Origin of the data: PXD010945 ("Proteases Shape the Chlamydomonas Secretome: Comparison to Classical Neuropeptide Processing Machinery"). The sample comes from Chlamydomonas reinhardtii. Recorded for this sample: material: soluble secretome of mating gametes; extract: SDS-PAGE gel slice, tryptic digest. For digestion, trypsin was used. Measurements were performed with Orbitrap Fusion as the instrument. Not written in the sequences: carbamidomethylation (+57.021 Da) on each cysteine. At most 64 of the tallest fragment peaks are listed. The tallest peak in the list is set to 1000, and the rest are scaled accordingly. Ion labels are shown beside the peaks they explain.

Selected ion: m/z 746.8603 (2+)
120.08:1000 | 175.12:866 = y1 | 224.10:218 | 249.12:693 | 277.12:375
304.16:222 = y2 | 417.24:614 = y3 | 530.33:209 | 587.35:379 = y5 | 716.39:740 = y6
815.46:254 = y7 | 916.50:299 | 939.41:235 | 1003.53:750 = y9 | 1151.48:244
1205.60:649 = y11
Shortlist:
* ESASDSTVEAVLER, 99%
Modifications: none; Molecular formula: C60H101N17O27; Calculated mass: 1491.7053 Da; Mass error: +0.5 ppm; Share of listed intensity explained: 58%; Bonds covered: 8 of 13; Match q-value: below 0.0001; Taxon: Chlamydomonas reinhardtii; Stretches of unproven order: E1-A3, S4-D5, S6-T7, A10-V11